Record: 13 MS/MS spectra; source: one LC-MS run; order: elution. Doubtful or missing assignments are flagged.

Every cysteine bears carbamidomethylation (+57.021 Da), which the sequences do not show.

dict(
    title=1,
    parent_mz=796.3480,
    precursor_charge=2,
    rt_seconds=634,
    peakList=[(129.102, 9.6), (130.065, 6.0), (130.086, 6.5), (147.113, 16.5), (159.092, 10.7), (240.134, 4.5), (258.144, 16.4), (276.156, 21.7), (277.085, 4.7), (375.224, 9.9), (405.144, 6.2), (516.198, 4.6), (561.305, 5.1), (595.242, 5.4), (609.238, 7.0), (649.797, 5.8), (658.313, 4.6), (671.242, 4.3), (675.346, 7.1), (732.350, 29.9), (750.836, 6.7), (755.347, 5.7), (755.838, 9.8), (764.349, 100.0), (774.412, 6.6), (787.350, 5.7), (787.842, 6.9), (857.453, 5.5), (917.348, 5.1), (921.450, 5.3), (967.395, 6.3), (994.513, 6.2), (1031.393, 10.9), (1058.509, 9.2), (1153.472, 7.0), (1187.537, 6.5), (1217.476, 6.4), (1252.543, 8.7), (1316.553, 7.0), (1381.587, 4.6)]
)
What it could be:
  M(ox)EQEHM(ox)VNWVEK (confident)
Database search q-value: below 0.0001
Peak labels:
129.102  y1-H2O
130.086  y1-NH3
147.113  y1
159.092  imm. W
258.144  y2-H2O
276.156  y2
277.085  b2
375.224  y3
405.144  b3
516.198  b8²⁺
561.305  y4
609.238  b9²⁺
649.797  y10-NH3²⁺
658.313  y10²⁺
671.242  b5
675.346  y5
764.349  precursor-CH4SO²⁺
774.412  y6
787.350  precursor-H2O²⁺
787.842  precursor-NH3²⁺
857.453  y7-CH4SO
917.348  b7
921.450  y7
967.395  b8-CH4SO
994.513  y8-CH4SO
1031.393  b8
1058.509  y8
1153.472  b9-CH4SO
1217.476  b9
1252.543  b10-CH4SO
1316.553  b10
1381.587  b11-CH4SO

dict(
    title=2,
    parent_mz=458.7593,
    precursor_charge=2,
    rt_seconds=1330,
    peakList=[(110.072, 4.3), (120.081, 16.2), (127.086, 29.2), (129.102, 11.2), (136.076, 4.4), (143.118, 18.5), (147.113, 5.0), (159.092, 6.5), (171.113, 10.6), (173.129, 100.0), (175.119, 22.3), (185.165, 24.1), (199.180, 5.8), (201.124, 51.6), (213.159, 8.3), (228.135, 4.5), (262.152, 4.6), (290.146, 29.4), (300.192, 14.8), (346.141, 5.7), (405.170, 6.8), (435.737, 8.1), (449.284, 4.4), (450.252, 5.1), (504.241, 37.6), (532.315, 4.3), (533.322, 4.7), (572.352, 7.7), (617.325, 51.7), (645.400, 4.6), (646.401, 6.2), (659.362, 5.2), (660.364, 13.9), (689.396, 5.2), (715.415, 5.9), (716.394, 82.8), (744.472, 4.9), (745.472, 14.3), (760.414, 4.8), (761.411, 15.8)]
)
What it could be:
  SIVIVDDR (probable)
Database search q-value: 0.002
Peak labels:
173.129  a2
175.119  y1
185.165  IV-CO internal
201.124  b2
213.159  IV internal
290.146  y2
300.192  b3
405.170  y3
504.241  y4
617.325  y5
716.394  y6

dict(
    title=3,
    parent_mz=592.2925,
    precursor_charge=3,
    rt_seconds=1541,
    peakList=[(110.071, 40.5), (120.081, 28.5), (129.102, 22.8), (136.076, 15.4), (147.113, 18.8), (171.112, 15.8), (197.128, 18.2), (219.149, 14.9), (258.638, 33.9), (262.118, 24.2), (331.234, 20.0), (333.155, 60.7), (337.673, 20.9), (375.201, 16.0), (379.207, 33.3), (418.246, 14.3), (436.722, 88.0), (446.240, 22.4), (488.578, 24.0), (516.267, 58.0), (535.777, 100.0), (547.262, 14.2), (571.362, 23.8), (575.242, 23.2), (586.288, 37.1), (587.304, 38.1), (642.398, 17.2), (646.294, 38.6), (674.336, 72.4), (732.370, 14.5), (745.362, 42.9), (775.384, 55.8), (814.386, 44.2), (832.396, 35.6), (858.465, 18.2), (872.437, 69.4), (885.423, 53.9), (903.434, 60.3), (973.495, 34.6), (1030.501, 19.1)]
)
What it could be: not identified

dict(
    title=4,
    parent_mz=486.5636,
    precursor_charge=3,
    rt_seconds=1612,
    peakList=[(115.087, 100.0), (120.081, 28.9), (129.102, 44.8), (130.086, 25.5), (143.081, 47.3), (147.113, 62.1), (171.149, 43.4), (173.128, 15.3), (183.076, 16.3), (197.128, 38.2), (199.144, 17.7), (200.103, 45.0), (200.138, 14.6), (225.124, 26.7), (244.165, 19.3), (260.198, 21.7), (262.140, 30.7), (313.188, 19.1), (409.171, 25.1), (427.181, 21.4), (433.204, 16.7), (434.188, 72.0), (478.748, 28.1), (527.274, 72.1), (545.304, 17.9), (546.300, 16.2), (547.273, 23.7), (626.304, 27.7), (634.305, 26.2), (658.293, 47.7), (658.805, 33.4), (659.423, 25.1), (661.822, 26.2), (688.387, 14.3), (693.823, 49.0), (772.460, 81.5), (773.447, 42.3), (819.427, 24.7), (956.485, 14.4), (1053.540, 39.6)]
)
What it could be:
  AADM(ox)PHMDIEALK (confident)
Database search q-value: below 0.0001
Peak labels:
115.087  a2
129.102  y1-H2O
130.086  y1-NH3
143.081  b2
147.113  y1
260.198  y2
478.748  y8²⁺
527.274  y9²⁺
661.822  y12-CH4SO²⁺
688.387  y6
693.823  y12²⁺
819.427  y7
956.485  y8
1053.540  y9

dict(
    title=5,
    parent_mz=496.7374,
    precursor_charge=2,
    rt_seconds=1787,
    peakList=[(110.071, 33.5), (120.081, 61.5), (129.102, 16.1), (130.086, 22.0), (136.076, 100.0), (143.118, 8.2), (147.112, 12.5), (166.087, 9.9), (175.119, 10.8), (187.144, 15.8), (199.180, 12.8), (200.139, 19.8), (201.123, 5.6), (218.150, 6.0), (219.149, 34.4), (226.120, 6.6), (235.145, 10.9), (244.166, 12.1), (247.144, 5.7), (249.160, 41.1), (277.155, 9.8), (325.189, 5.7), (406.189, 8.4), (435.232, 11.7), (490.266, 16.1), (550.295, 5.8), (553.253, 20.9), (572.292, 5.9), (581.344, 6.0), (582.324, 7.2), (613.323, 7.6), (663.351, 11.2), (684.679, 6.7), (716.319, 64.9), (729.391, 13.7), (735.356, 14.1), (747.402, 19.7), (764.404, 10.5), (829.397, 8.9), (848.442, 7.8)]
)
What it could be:
  YLYFACR (probable)
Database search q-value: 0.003
Peak labels:
120.081  imm. F
136.076  imm. Y
175.119  y1
249.160  a2
277.155  b2
406.189  y3
553.253  y4
716.319  y5
829.397  y6

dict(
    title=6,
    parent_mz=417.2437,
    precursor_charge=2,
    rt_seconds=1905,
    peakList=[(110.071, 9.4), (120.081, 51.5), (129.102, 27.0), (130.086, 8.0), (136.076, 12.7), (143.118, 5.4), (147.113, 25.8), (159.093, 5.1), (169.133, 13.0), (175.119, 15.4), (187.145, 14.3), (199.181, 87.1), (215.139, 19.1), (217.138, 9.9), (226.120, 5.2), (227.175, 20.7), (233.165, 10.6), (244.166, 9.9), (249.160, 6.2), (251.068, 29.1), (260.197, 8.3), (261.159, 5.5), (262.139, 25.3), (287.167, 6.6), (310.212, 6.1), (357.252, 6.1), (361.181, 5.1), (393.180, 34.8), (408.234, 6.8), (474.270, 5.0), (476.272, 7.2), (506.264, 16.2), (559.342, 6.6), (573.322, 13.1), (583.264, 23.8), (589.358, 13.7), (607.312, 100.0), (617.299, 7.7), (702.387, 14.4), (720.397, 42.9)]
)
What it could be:
  LLTLMDK (confident)
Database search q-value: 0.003
Peak labels:
129.102  y1-H2O
130.086  y1-NH3
147.113  y1
187.145  LT-CO internal
199.181  a2
215.139  LT internal
227.175  b2
262.139  y2
310.212  b3-H2O
393.180  y3
408.234  precursor-H2O²⁺
506.264  y4
607.312  y5
702.387  y6-H2O
720.397  y6

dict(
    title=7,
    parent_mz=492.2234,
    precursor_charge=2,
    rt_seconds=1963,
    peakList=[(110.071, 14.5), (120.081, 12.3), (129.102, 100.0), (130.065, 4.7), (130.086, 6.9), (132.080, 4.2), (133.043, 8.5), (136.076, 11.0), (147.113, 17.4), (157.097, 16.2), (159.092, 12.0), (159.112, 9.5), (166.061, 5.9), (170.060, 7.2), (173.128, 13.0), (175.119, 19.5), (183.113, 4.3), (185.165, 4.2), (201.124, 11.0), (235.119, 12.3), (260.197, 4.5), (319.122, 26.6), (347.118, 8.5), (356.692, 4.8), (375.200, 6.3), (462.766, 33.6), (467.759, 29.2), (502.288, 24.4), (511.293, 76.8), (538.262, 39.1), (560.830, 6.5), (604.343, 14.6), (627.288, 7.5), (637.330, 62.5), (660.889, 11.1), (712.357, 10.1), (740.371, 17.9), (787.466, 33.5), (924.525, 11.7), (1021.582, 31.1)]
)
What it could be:
  CWVTFDR (possible)
Peak labels:
120.081  imm. F
133.043  a1
159.092  imm. W
175.119  y1
319.122  a2
347.118  b2
538.262  y4
637.330  y5

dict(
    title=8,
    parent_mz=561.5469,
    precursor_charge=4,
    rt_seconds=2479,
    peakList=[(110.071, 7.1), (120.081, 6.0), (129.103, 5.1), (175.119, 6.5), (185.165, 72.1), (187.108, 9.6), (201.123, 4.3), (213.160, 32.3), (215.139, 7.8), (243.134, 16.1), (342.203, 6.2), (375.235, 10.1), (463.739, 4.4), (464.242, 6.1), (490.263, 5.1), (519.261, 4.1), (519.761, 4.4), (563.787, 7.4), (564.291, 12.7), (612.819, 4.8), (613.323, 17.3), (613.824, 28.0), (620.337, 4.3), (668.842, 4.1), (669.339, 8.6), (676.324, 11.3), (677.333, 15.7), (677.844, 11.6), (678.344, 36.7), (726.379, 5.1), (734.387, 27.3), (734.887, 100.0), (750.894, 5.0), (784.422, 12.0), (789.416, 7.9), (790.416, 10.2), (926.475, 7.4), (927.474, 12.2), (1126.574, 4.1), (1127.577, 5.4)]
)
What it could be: unassigned

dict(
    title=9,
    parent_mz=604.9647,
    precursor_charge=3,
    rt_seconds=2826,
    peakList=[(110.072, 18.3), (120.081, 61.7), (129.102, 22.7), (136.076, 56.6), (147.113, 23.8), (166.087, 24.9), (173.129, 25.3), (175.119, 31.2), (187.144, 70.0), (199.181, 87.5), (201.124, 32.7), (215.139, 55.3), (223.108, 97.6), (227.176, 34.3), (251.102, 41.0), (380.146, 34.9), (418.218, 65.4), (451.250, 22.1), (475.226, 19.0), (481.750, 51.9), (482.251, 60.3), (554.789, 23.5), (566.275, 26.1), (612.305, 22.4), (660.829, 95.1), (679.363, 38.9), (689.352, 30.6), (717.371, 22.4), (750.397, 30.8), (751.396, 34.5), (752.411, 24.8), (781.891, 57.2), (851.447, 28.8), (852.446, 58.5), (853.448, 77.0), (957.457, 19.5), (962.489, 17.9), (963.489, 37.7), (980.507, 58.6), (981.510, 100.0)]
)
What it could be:
  ITGDKTTMIFDPNMTK (possible)
Peak labels:
120.081  imm. F
129.102  y1-H2O
147.113  y1
187.144  a2
215.139  b2
554.789  b10²⁺
612.305  b11²⁺
660.829  b12²⁺
717.371  b7

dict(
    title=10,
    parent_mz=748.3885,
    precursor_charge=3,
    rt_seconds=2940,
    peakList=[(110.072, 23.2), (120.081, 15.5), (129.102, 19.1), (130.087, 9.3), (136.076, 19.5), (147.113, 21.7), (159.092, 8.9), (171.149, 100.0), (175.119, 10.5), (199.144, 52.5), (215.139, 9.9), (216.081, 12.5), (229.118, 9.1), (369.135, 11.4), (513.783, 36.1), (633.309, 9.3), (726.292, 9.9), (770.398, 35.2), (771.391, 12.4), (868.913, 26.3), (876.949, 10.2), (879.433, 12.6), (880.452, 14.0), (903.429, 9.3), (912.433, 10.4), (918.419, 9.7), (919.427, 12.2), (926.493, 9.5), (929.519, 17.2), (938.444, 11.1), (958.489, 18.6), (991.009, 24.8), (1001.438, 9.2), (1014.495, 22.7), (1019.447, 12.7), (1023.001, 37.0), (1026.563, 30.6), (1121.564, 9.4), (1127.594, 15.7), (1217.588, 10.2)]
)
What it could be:
  VVEYEM(ox)LHVTPPM(ox)GPSLAIK (probable)
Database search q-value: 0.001
Peak labels:
110.072  imm. H
129.102  y1-H2O
130.087  y1-NH3
136.076  imm. Y
147.113  y1
171.149  a2
199.144  b2
229.118  VE internal
513.783  y10²⁺
876.949  y16²⁺
926.493  y17-CH4SO²⁺
929.519  y9
958.489  y17²⁺
991.009  y18-CH4SO²⁺
1014.495  y18-NH3²⁺
1023.001  y18²⁺
1026.563  y10
1127.594  y11
1217.588  b10

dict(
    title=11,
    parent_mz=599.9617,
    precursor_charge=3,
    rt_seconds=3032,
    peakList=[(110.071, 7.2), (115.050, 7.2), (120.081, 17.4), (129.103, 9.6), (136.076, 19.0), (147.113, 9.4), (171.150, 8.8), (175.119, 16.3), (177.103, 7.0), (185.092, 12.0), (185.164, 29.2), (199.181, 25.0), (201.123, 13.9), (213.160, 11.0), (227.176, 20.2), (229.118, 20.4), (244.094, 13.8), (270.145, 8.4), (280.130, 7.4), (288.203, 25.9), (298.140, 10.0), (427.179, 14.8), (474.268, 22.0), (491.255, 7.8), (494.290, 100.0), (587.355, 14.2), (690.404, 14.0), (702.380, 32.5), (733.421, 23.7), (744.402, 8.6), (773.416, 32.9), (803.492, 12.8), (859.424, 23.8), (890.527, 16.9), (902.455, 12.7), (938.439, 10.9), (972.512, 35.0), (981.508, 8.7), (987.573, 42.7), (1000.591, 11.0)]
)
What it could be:
  GGEMVETLTM(ox)GSTSLIR (probable)
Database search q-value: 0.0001
Peak labels:
115.050  b2
175.119  y1
244.094  b3
288.203  y2
491.255  y9²⁺
733.421  y7
981.508  y9

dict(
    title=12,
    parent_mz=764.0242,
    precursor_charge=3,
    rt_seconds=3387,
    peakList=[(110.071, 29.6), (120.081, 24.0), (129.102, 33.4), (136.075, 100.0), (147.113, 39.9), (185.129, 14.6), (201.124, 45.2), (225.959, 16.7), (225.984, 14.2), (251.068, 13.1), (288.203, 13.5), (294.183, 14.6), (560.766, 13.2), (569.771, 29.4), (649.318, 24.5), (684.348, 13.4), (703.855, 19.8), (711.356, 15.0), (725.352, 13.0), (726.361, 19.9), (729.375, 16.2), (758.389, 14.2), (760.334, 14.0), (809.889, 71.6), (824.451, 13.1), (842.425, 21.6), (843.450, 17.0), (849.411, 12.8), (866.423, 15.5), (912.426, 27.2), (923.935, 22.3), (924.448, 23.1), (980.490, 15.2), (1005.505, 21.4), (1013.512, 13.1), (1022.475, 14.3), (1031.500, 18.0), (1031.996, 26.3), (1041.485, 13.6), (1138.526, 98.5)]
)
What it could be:
  LADQLGMLYM(ox)PEADTTYVDK (probable)
  LADQLGM(ox)LYMPEADTTYVDK (unlikely)
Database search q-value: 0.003
Peak labels under the best match:
129.102  y1-H2O
136.075  imm. Y
147.113  y1
185.129  b2
560.766  y10-H2O²⁺
569.771  y10²⁺
711.356  b7-H2O
726.361  y6
912.426  y8
1005.505  b9
1041.485  y9
1138.526  y10

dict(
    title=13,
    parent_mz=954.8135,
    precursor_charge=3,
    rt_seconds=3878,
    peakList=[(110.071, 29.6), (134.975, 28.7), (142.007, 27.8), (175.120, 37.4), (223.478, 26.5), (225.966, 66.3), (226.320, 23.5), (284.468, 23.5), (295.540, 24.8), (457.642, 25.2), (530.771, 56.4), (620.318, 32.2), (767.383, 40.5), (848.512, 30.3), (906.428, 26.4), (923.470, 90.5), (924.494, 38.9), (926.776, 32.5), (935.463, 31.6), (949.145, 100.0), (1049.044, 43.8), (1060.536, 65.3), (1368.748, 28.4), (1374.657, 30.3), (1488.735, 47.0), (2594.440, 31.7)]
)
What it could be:
  RPEGVPLVYESFNWQHGVFVGASMR (probable)
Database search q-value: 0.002
Peak labels:
110.071  imm. H
175.120  y1
530.771  y10²⁺
620.318  y6
767.383  y7
848.512  b8
923.470  y9
949.145  precursor-NH3³⁺
1060.536  y10
1374.657  y12
1488.735  b13

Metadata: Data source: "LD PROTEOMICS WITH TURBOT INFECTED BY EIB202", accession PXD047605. Organism of origin: Scophthalmus maximus. Enzymatic digestion was performed using trypsin. Instrument used: Q Exactive HF. Fragmentation used: HCD.